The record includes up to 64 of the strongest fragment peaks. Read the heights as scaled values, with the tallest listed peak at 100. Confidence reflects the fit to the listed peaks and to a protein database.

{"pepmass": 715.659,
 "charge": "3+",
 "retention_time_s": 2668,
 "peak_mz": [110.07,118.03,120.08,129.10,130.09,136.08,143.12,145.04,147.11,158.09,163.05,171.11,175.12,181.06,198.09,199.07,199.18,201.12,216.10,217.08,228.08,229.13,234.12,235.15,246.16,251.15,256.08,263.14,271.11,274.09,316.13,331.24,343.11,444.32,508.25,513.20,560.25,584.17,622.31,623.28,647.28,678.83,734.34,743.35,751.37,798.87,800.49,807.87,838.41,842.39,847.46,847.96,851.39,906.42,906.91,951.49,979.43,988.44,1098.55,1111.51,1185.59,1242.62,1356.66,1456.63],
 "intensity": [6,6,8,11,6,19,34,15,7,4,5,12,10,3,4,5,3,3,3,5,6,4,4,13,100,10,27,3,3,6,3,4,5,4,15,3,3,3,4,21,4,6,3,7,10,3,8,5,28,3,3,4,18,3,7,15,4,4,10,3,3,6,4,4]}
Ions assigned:
* 175.12 = y1+
* 246.16 = y2+
* 508.25 = y4+
* 623.28 = y5+
* 751.37 = y6+
* 838.41 = y7+
* 951.49 = y8+
* 1098.55 = y9+
* 1185.59 = y10+
* 1242.62 = y11+
* 1356.66 = y12+
* 678.83 = y12++
* 743.35 = y13++
* 807.87 = y14++
* 851.39 = y15++
* 316.13 = b2+
* 158.09 = y1-NH3+
* 229.13 = y2-NH3+
* 734.34 = y6-NH3+
* 798.87 = y14-H2O++
* 842.39 = y15-H2O++
* 906.42 = y16-H2O++
* 906.91 = y16-NH3++
* 198.09 = internal QS-H2O
* 199.07 = internal SE-H2O
* 201.12 = internal LS
* 216.10 = internal QS
* 217.08 = internal SE
* 120.08 = imm(F)
Best candidate: (+42.01)-IC(+57.02)QSEENGSFLSKDFDAR (firm, 99%)
Elemental formula: C90H137N25O34S
Backbone bonds with an ion: 15 of 17
Precursor neutral mass: 2143.955 Da

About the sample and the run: This one is from Homo sapiens. The spectra were recorded with HCD fragmentation.